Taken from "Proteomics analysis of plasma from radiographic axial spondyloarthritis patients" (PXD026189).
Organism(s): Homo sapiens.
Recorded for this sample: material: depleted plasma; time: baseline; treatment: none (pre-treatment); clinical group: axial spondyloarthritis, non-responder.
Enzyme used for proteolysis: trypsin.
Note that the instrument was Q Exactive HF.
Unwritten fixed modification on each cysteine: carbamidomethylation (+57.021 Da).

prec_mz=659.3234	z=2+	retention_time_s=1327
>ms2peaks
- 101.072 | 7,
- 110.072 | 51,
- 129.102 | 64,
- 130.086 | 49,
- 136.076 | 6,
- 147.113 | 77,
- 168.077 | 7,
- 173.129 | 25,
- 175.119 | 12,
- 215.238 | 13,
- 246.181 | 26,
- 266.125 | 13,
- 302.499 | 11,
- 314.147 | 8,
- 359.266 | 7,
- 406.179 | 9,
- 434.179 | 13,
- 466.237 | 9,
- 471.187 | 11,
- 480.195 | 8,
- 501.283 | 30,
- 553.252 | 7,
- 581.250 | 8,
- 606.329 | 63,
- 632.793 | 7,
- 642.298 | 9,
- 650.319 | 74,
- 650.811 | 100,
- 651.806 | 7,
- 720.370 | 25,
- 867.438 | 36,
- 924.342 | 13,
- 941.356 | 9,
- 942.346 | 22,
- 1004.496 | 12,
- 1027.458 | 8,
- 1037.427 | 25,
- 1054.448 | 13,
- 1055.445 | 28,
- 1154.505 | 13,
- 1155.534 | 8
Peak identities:
650.81 precursor-NH3++
147.11 y1+
650.32 precursor-H2O++
129.10 y1-H2O+
110.07 imm H
130.09 y1-NH3+
867.44 y8+
1055.45 b10-NH3+
246.18 y2+
720.37 y7+
942.35 b9-NH3+
266.13 int QH
1154.51 b11-NH3+
434.18 b4-NH3+
1054.45 b10-H2O+
1004.50 y9+
471.19 b9-H2O++
480.20 b9++
314.15 b3+
581.25 b5-NH3+
168.08 b2-H2O+
101.07 a1+
359.27 y3+
Call: QGQHFCGGSLVK, probability 99%
PTMs: only the fixed ones; Chemical formula: C56H88N18O17S; Precursor error: +2.0 ppm; Matched intensity: 71%; Bonds covered: 6 of 11; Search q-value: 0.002; Organism: Homo sapiens; Neutral mass: 1316.632 Da